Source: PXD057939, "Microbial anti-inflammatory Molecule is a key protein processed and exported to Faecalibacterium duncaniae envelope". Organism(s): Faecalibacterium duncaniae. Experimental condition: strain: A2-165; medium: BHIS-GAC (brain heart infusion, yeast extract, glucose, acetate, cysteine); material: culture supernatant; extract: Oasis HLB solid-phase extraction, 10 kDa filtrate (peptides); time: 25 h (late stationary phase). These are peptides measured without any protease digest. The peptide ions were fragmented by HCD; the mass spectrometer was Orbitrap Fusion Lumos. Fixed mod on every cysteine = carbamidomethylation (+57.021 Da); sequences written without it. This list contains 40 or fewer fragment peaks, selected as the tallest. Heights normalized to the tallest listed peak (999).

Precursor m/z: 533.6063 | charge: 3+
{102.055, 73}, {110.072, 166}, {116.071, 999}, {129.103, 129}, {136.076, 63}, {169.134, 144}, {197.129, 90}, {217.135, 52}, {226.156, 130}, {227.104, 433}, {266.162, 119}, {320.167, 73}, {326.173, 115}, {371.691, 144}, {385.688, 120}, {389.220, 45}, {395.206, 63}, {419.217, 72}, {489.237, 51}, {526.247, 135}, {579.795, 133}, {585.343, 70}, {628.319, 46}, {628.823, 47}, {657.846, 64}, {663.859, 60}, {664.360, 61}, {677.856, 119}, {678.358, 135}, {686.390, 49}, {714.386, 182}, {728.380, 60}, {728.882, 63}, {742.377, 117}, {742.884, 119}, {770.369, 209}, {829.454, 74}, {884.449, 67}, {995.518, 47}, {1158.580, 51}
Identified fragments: 102.055 imm E, 110.072 imm H, 116.071 y1, 136.076 imm Y, 169.134 int PV-CO, 197.129 int PV, 226.156 int PK, 227.104 y2-H2O, 266.162 b2, 326.173 y3-H2O, 385.688 b6 2+, 389.220 int PKY, 395.206 b3, 489.237 int YPVE, 526.247 b4, 579.795 b9 2+, 585.343 int PKYPV, 628.319 b10 2+, 628.823 b10 2+ 13C, 677.856 b11 2+, 678.358 b11 2+ 13C, 714.386 y6-H2O, 742.377 b12 2+, 742.884 b12 2+ 13C, 770.369 b6, 829.454 y7, 995.518 b8, 1158.580 b9
First choice: HKEMPFPKYPVEP, 0.99
Modified residues: none; Chemical formula: C76H111N17O19S; Precursor error: +0.5 ppm; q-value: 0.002; Residues whose order the peaks leave open: H1-K2, P5-F6, P7-K8